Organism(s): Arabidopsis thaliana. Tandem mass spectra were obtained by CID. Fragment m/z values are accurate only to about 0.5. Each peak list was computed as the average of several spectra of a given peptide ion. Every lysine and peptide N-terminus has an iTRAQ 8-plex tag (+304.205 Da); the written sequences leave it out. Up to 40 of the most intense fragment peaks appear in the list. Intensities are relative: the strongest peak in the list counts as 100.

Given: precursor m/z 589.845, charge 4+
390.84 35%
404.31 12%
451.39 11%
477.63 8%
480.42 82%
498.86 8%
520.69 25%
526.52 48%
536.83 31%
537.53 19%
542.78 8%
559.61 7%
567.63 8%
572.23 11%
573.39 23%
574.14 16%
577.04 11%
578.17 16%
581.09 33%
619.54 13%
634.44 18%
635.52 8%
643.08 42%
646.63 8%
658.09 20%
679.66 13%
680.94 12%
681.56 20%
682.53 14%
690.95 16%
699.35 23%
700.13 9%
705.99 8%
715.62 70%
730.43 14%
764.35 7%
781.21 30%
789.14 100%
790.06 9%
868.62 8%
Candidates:
1. VYNVFDNQLPAALKR [99%]
Intensity explained: 53%
Cleavages seen: 7 of 14
Peaks accounted for:
390.84 35% (?)
404.31 12% (b1)
451.39 11% (?)
477.63 8% (y10^3+)
480.42 82% (y6^2+)
498.86 8% (?)
520.69 25% (?)
526.52 48% (y11^3+)
536.83 31% (y7^2+)
537.53 19% (?)
542.78 8% (?)
559.61 7% (y12^3+)
567.63 8% (?)
572.23 11% (?)
573.39 23% (?)
574.14 16% (?)
577.04 11% (?)
578.17 16% (?)
581.09 33% (?)
619.54 13% (?)
634.44 18% (?)
635.52 8% (?)
643.08 42% (b8^2+)
646.63 8% (?)
658.09 20% (y9^2+)
679.66 13% (?)
680.94 12% (?)
681.56 20% (b3)
682.53 14% (?)
690.95 16% (?)
699.35 23% (b9^2+)
700.13 9% (?)
705.99 8% (?)
715.62 70% (y10^2+)
730.43 14% (?)
764.35 7% (?)
781.21 30% (?)
789.14 100% (y11^2+)
790.06 9% (?)
868.62 8% (?)